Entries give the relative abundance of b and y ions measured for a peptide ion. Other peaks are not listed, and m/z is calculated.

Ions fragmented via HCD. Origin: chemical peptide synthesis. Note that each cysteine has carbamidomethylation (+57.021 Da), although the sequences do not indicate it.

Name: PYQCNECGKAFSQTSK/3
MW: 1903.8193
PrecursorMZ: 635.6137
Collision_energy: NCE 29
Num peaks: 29
147.113 15 y1
234.145 14 y2
261.123 40 b2
335.193 14 y3
389.182 19 b3
448.745 3 y8 2+
463.251 4 y4
477.256 4 y9 2+
549.213 6 b4
550.283 19 y5
557.271 18 y10 2+
604.745 8 b10 2+
621.793 7 y11 2+
663.255 4 b5
678.814 17 y12 2+
697.352 26 y6
758.830 69 y13 2+
768.389 43 y7
792.298 10 b6
822.859 100 y14 2+
836.348 3 b14 2+
904.391 94 y15 2+
952.329 4 b7
953.505 14 y9
1009.350 4 b8
1113.536 8 y10
1242.578 4 y11
1356.621 3 y12
1516.652 4 y13

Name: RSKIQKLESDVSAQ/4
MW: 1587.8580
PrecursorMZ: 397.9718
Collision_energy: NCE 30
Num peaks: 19
147.076 76 y1
218.114 5 y2
371.240 9 b6 2+
372.235 11 b3
395.891 57 b10 3+
427.782 11 b7 2+
428.914 6 b11 3+
457.925 22 b12 3+
481.604 6 b13 3+
485.319 10 b4
492.303 19 b8 2+
535.819 27 b9 2+
593.333 100 b10 2+
613.378 16 b5
642.867 28 b11 2+
686.383 18 b12 2+
741.473 5 b6
854.557 5 b7
983.600 4 b8

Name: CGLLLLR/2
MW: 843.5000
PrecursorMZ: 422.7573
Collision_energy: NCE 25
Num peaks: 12
175.119 14 y1
218.059 48 b2
257.689 3 y4 2+
288.203 25 y2
314.231 3 y5 2+
331.143 61 b3
401.287 65 y3
444.228 7 b4
514.371 100 y4
557.312 3 b5
627.455 46 y5
684.477 40 y6